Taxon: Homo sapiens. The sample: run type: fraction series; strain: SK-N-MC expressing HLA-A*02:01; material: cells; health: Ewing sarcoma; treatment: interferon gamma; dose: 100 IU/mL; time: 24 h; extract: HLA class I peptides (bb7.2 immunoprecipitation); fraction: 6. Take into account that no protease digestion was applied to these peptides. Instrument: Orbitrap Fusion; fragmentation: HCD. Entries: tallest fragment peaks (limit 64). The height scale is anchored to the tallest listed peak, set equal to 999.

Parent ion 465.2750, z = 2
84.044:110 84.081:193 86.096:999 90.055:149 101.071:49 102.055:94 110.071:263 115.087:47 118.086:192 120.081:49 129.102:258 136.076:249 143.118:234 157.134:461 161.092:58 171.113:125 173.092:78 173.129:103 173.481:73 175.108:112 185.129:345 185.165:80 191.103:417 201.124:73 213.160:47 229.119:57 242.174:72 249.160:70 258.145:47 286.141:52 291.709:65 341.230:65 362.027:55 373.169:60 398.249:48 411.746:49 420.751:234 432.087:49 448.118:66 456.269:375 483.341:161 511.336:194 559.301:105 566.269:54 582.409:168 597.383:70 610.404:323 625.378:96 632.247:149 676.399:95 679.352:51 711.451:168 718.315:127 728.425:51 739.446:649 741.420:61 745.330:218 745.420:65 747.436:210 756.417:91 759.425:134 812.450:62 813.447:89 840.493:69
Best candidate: ALRGLVETA
Reliability: almost certain
Modified residues: none
Formula: C40H72N12O13
Precursor mass error: +1.4 ppm
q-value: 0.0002
Source protein: Ribonuclease P protein subunit p30 (RPP30, P78346)
Residues: 17-25
Organism: Homo sapiens
Measured neutral mass: 928.535 Da
Order not fixed by the main ion series: A1-L2
What each peak is: 84.044 = Imm-E-H2O, 86.096 = Imm-L/I, 90.055 = y1, 102.055 = Imm-E, 143.118 = internal GL-CO, 157.134 = a2, 171.113 = internal GL, 173.092 = y2-H2O, 185.129 = b2, 185.165 = internal LV-CO, 191.103 = y2, 201.124 = internal VE-CO, 213.160 = internal LV, 229.119 = internal VE, 341.230 = b3, 398.249 = b4, 411.746 = b8-H2O^2, 420.751 = b8^2, 456.269 = p-H2O^2, 483.341 = a5, 511.336 = b5, 582.409 = a6, 610.404 = b6, 711.451 = a7, 739.446 = b7, 745.420 = y7, 840.493 = b8